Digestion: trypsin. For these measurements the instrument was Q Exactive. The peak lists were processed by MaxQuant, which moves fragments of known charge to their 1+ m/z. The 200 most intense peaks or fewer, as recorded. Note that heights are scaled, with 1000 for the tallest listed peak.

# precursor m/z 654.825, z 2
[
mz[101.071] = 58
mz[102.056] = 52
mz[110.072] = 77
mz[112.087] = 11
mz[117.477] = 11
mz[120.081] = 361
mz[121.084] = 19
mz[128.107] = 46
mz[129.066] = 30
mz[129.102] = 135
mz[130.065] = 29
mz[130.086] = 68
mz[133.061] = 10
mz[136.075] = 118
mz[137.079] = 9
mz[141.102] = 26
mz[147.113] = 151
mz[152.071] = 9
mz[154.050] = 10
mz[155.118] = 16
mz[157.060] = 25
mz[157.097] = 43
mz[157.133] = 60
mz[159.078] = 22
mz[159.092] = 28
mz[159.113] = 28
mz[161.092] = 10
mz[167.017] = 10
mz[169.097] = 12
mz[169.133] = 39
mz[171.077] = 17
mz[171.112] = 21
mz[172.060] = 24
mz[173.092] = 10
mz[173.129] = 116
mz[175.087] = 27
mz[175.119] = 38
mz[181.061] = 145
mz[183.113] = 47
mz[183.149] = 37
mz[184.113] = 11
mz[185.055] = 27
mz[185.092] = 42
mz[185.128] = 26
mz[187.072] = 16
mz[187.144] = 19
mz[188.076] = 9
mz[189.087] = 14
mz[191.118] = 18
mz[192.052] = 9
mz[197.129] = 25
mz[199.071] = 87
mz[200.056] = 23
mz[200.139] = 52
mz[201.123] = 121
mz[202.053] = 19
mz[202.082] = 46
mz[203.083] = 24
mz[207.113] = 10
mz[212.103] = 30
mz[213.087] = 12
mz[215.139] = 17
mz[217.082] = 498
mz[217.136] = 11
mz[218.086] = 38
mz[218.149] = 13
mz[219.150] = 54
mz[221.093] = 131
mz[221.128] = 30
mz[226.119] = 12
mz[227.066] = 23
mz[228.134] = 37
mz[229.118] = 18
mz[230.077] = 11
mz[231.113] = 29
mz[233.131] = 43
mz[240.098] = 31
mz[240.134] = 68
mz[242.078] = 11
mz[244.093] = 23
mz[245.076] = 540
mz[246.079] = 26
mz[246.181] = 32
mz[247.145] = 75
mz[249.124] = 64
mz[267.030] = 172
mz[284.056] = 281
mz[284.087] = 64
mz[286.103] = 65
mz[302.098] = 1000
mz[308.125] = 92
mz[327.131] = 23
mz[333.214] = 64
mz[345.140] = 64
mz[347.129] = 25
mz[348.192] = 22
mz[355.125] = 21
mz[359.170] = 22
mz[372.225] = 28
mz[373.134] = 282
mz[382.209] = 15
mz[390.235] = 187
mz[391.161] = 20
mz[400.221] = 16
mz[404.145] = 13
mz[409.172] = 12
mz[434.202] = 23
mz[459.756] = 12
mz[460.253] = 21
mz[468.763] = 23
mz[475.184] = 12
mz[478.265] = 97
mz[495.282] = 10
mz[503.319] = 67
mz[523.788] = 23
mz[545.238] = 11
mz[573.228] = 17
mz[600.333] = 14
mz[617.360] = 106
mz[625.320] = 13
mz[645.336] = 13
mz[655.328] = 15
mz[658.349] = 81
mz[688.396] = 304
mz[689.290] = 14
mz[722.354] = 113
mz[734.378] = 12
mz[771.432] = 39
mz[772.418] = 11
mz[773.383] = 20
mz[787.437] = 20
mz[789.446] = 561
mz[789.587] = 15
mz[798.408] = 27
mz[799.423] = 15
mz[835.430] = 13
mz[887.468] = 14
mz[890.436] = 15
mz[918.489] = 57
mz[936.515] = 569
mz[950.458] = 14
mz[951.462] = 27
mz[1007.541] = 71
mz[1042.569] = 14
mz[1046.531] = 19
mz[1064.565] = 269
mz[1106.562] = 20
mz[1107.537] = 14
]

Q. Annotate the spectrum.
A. 147.113 -> y1 +K, 246.181 -> y2 +V, 333.214 -> y3 +S, 390.235 -> y4 +G, 503.319 -> y5 +I, 617.360 -> y6 +N, 688.396 -> y7 +A, 789.446 -> y8 +T, 936.515 -> y9 +F, 468.763 -> y9 2+, 1007.541 -> y10 +A, 1064.565 -> y11 +G, 245.076 -> b2 +DE, 302.098 -> b3 +G, 373.134 -> b4 +A, 129.102 -> y1-H2O, 130.086 -> y1-NH3, 372.225 -> y4-H2O, 600.333 -> y6-NH3, 771.432 -> y8-H2O, 772.418 -> y8-NH3, 459.756 -> y9-H2O 2+, 460.253 -> y9-NH3 2+, 523.788 -> y11-H2O 2+, 227.066 -> b2-H2O, 284.087 -> b3-H2O, 355.125 -> b4-H2O, 217.082 -> a2, 345.140 -> a4, 101.071 -> GA-CO internal, 129.066 -> GA internal, 159.078 -> EG-CO internal, 171.112 -> IG internal, 173.092 -> TA internal, 187.072 -> EG internal, 200.139 -> NI-CO internal, 221.128 -> FT-CO internal, 228.134 -> NI internal, 231.113 -> FT-H2O internal, 249.124 -> FT internal, 400.221 -> TANI internal, 434.202 -> FTAN internal, 102.056 -> imm. E, 120.081 -> imm. F, 121.084 -> imm. F isotope, 218.086 -> a2 isotope, 246.079 -> b2 isotope

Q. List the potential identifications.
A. DEGAFTANIGSVK (99%)